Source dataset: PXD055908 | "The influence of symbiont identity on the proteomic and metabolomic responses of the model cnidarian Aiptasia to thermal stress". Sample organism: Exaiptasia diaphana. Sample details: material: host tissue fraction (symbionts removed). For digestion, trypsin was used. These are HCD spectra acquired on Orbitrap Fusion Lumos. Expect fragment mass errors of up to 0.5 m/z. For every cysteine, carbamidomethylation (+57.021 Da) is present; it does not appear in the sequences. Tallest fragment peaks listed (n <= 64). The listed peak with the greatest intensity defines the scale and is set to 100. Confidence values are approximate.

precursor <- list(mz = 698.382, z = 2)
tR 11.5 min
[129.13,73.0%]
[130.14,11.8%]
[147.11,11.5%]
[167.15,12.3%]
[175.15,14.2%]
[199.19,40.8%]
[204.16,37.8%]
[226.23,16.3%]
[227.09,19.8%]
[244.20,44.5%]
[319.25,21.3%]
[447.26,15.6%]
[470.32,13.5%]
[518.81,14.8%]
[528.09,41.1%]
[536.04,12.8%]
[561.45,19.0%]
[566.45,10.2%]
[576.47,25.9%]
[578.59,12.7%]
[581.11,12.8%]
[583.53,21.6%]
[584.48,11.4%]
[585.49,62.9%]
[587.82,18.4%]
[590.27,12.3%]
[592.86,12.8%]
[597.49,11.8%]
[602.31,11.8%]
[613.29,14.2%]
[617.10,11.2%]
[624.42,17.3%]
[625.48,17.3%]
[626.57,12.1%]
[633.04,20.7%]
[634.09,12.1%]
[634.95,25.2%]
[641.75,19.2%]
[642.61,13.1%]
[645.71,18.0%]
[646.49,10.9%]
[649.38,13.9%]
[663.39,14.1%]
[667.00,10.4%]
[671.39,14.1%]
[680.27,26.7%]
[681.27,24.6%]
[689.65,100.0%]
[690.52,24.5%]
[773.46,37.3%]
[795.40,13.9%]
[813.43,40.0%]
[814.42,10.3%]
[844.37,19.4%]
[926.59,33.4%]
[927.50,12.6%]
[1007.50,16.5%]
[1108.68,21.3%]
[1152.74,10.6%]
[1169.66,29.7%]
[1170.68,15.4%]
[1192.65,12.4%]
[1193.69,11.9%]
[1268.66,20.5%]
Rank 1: LIDKIDHNKDGK
Certainty: secure
Other candidates: nothing close
Share of listed intensity explained: 48%; Bonds covered: 9 of 11; Protein's organism: Exaiptasia diaphana; Precursor neutral mass: 1394.749 Da
Ion assignments:
- 689.65: parent-18^2
- 129.13: y1-18
- 585.49: y10^2
- 528.09: y9^2
- 199.19: a2
- 813.43: y7
- 204.16: y2
- 926.59: y8
- 1169.66: y10
- 583.53: b5
- 319.25: y3
- 227.09: b2
- 561.45: y5
- 447.26: y4
- 1170.68: y10 13C
- 795.40: y7-18
- 470.32: b4
- 927.50: y8 13C
- 1192.65: b10
- 147.11: y1
- 814.42: y7 13C
- 566.45: b5-17